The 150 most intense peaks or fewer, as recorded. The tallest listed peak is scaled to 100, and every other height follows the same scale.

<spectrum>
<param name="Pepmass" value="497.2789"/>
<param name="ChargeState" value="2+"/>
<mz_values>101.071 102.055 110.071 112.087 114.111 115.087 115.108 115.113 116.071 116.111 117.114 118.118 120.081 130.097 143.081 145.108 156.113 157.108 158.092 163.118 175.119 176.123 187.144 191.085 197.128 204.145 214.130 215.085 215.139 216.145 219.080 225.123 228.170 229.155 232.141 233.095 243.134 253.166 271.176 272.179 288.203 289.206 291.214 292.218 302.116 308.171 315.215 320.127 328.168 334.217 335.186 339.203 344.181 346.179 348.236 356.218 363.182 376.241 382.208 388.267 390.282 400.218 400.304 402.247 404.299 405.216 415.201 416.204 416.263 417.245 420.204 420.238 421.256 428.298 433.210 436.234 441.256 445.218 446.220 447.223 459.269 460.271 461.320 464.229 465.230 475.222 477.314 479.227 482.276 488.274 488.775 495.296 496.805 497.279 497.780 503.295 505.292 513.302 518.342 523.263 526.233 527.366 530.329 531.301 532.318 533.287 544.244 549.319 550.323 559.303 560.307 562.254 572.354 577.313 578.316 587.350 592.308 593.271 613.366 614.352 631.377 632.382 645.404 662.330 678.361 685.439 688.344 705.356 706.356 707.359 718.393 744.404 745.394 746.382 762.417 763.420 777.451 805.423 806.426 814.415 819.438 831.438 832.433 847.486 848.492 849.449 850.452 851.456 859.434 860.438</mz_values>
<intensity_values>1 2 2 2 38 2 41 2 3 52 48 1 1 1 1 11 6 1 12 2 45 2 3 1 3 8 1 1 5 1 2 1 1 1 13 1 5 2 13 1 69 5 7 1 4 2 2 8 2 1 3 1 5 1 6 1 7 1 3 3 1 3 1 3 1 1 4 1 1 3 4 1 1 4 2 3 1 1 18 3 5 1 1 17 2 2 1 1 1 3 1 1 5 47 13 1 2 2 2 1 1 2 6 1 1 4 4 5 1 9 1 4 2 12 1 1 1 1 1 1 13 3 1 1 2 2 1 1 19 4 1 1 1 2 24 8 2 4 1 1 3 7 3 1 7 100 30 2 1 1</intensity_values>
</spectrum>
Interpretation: (+144.10)-SMTLEIR
Probability: 0.99
Other candidates: n/a
Elemental formula: C39[13C]3H76N11[15N]O13S
Monoisotopic mass: 992.5447 Da
Precursor mass error: -1.4 ppm
Matched intensity: 68%
Cleavages seen: 6 of 6
Source protein: Succinate dehydrogenase [ubiquinone] flavoprotein subunit, mitochondrial (Sdha, Q8K2B3)
Species: Mus musculus
Precursor neutral mass: 992.543 Da
Residues whose order the peaks leave open: none
Ion assignments:
102.055,immonium E
112.087,immonium R-NH3
114.111,tag reporter
115.108,tag reporter
115.113,tag reporter
116.111,tag reporter
117.114,tag reporter
118.118,tag reporter iso1
145.108,cleaved tag
157.108,y1-H2O
158.092,y1-NH3
175.119,y1
176.123,y1 iso1
187.144,int. TL-CO
197.128,int. TL-H2O
204.145,a1
215.085,int. MT-H2O
215.139,int. TL
216.145,int. TL iso1
225.123,int. LE-H2O
232.141,b1
233.095,int. MT
243.134,int. LE
271.176,y2-NH3
272.179,y2-NH3 iso1
288.203,y2
289.206,y2 iso1
328.168,int. MTL-H2O
335.186,a2
344.181,int. TLE
346.179,int. MTL
356.218,int. LEI
363.182,b2
400.218,y3-NH3
417.245,y3
436.234,a3
446.220,b3-H2O
447.223,b3-H2O iso1
464.229,b3
465.230,b3 iso1
475.222,int. MTLE
488.274,p-H2O^2
488.775,p-H2O^2 iso1
497.279,p^2
497.780,p^2 iso1
513.302,y4-NH3
530.329,y4
549.319,a4
550.323,a4 iso1
559.303,b4-H2O
560.307,b4-H2O iso1
577.313,b4
578.316,b4 iso1
613.366,y5-H2O
614.352,y5-NH3
631.377,y5
632.382,y5 iso1
678.361,a5
688.344,b5-H2O
706.356,b5
707.359,b5 iso1
744.404,y6-H2O
745.394,y6-NH3
762.417,y6
763.420,y6 iso1
819.438,b6

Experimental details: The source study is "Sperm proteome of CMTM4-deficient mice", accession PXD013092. The origin of the sample is Mus musculus. Pooled sperm proteins reduced with DTT, alkylated with iodoacetamide, trypsin digested overnight, iTRAQ labelled; analysed on a Q Exactive. Recorded for this sample: material: sperm; itraq mix: Cmtm4 knockout and wild type. Protein cleavage by trypsin. Mass spectrometer used: Q Exactive.